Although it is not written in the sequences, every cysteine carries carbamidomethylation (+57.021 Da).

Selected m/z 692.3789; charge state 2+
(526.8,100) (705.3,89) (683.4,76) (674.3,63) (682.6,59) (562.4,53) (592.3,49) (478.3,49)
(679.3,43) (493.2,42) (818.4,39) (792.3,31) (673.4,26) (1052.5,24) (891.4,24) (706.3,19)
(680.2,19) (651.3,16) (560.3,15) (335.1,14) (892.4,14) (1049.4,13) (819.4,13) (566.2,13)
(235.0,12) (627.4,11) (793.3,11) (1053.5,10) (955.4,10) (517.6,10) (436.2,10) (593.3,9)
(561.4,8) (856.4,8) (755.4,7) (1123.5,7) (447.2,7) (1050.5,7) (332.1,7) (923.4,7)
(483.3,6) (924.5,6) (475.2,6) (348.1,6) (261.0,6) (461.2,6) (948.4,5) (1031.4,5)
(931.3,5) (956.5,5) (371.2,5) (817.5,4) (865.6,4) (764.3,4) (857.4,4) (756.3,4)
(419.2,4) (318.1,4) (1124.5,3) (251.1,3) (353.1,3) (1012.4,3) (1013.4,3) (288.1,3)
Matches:
* K[Label:13C(6)]HFFINICHR[Label:13C(6)], probability 90%
PTMs: a heavy SILAC label on K1 and a heavy SILAC label on R10; Matched intensity: 34%; Protein's organism: Homo sapiens; Observed mass: 1382.743 Da; Residues the ladder does not order: K1-F3, N6-I7, H9-R10
Peak identities: y2 (318.1), y3 (478.3), y5 (705.3), y5^2+ (353.1), y6 (818.4), y7^2+ (483.3), b3 (419.2), b4 (566.2), b5 (679.3), y3-17 (461.2), y7-17 (948.4), p-18^2+ (683.4), b5 M+1 (680.2), y5 M+1 (706.3), y6 M+1 (819.4)

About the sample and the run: The material is from Homo sapiens. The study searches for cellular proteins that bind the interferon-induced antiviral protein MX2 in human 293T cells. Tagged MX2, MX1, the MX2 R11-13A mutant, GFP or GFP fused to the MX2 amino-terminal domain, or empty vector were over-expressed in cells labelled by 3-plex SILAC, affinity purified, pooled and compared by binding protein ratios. Sample conditions: strain: 293T; material: cell lysate; extract: streptavidin affinity purification. Digestion of the proteins employed trypsin. Instrument of acquisition: LTQ Orbitrap Velos. Low-resolution MS/MS; allow 0.5 m/z on fragment masses.